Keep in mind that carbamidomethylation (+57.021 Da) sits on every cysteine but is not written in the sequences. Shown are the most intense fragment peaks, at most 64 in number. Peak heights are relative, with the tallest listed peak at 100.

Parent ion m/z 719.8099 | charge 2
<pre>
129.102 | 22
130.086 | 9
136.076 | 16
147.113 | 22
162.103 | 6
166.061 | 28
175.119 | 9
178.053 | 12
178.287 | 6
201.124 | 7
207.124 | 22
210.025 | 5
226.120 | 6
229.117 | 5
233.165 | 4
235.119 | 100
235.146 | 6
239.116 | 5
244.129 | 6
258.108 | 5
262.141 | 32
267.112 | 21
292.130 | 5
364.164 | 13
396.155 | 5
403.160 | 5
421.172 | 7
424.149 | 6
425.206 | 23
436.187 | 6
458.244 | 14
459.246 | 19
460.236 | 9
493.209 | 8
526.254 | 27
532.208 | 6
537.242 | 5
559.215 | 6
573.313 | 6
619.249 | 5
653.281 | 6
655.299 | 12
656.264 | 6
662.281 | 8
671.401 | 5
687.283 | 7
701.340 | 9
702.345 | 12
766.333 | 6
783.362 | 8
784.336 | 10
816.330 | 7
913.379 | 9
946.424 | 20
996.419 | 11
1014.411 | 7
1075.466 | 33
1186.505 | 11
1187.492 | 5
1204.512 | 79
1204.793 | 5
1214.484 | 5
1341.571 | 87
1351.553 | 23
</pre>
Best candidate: PHEEYQETYDK
Probability: 0.99
PTMs: none; Theoretical neutral mass: 1437.6048 Da; Cleavages seen: 10 of 10; Protein match: H/ACA ribonucleoprotein complex subunit 2 (Nhp2, Q9CRB2); Position in protein: 131-141; Taxon: Mus musculus; Observed mass: 1437.605 Da; Residues whose order the peaks leave open: none
Assignments: 129.102 -> y1-H2O | 130.086 -> y1-NH3 | 136.076 -> Y immonium | 147.113 -> y1 | 207.124 -> a2 | 235.119 -> b2 | 239.116 -> int HE-CO | 244.129 -> y2-H2O | 258.108 -> int QE | 262.141 -> y2 | 267.112 -> int HE | 292.130 -> int YQ | 364.164 -> b3 | 396.155 -> int HEE | 421.172 -> int EYQ | 425.206 -> y3 | 493.209 -> b4 | 526.254 -> y4 | 655.299 -> y5 | 656.264 -> b5 | 662.281 -> y10-H2O(2+) | 766.333 -> y6-NH3 | 783.362 -> y6 | 784.336 -> b6 | 913.379 -> b7 | 946.424 -> y7 | 996.419 -> b8-H2O | 1014.411 -> b8 | 1075.466 -> y8 | 1186.505 -> y9-H2O | 1187.492 -> y9-NH3 | 1204.512 -> y9 | 1341.571 -> y10

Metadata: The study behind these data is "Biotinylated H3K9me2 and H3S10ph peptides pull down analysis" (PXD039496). Species of origin: Mus musculus. Experimental condition: strain: EGFP-SSC cell line; material: spermatogonial stem cell lysate; time: 48 h differentiation co-culture; extract: biotin-streptavidin peptide pull-down, on-bead digest. The protease used was trypsin. Instrument of acquisition: Orbitrap Fusion Lumos. Where isotope peaks gave a fragment's charge, it was converted to its singly charged m/z.